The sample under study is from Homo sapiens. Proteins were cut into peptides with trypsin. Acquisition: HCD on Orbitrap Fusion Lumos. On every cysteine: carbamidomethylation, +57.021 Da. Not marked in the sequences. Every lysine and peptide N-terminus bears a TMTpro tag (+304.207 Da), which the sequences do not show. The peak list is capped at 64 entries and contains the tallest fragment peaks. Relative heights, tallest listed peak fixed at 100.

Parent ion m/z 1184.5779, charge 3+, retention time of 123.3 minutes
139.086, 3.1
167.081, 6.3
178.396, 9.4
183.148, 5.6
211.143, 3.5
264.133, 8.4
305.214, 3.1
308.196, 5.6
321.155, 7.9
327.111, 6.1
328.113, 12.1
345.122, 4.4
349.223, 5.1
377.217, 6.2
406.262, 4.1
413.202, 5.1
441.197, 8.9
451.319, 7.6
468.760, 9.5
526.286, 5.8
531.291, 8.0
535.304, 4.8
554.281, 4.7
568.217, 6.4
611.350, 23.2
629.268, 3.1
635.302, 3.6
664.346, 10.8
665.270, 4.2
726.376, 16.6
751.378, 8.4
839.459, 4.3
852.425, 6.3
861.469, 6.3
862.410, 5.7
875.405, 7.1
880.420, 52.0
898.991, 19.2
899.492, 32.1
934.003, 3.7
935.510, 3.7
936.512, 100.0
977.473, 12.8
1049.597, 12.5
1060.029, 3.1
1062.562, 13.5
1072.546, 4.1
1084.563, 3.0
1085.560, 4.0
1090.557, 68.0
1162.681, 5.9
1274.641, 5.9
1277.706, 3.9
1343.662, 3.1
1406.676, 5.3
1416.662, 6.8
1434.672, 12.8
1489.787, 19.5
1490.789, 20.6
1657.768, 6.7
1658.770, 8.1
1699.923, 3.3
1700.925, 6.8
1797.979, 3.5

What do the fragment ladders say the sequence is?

The precursor, m/z 1184.5779 with charge state 3+, has neutral mass 3550.712 Da.

The y ladder begins at 19.018 (water plus a proton) and is read from the C-terminus:
y1 451.319: +432.301 = K(+304.21)
y2 611.350: +160.031 = C(+57.02)
y3 726.376: +115.026 = D
y4 839.459: +113.083 = L/I
y5 936.512: +97.053 = P
y6 1049.597: +113.085 = L/I
y7 1162.681: +113.084 = L/I
y8 1277.706: +115.025 = D
y10 1489.787: +212.081 = a gap that may be D + P (this step gives no order)
y12 1699.923: +210.136 = a gap that may be L/I + P (this step gives no order)
Subtract the last y ion from the whole peptide (MH+): 1851.80 = a gap, left open

b ladder, starting at 1.007 for a proton, read from the N-terminus:
b1 406.262: +405.255 = T with the terminal +304.21
b2 535.304: +129.042 = E
b3 664.346: +129.042 = E
b4 751.378: +87.032 = S
b5 880.420: +129.042 = E
b6 977.473: +97.053 = P
b7 1090.557: +113.084 = L/I
b9 1274.641: +184.084 = a gap that may be P + S (this step gives no order)
b10 1434.672: +160.031 = C(+57.02)

The complement of y 1699.923 lies 418.13 from b 1434.672: a gap, left open

Combined: TEESEPL(184.084 Da)C(418.13 Da)(210.136 Da)(212.081 Da)DLLPLDCK. These steps give only the mass of each gap. I and L are not distinguished.

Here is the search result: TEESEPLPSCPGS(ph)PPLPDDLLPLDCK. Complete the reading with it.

PS accounts for the 184.084 gap (calc. 184.085).
PGS(ph)P accounts for the 418.13 gap (calc. 418.125).
PL accounts for the 210.136 gap (calc. 210.137).
PD accounts for the 212.081 gap (calc. 212.080).
The whole peptide comes to 3550.711 Da, against 3550.712 measured.

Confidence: 99%
Matched peaks: [(451.319, "y1"), (611.350, "y2"), (726.376, "y3"), (839.459, "y4"), (936.512, "y5"), (468.760, "y5++"), (1049.597, "y6"), (1162.681, "y7"), (1277.706, "y8"), (1489.787, "y10"), (1699.923, "y12"), (898.991, "y13++"), (406.262, "b1"), (535.304, "b2"), (664.346, "b3"), (751.378, "b4"), (880.420, "b5"), (977.473, "b6"), (1090.557, "b7"), (1274.641, "b9"), (1434.672, "b10"), (862.410, "b5-H2O"), (1072.546, "b7-H2O"), (1416.662, "b10-H2O"), (1657.768, "b13-H3PO4"), (852.425, "a5"), (1062.562, "a7"), (1406.676, "a10"), (183.148, "PL-CO internal"), (211.143, "PL internal"), (308.196, "PLP internal"), (327.111, "PSC-H2O internal"), (328.113, "PDD internal"), (345.122, "PSC internal"), (441.197, "LPDD internal"), (554.281, "PDDLL internal"), (629.268, "PGS(ph)PPL internal"), (635.302, "PPLPDD internal"), (305.214, "whole tag"), (899.492, "y13++ isotope"), (1490.789, "y10 isotope"), (1658.770, "b13-H3PO4 isotope")]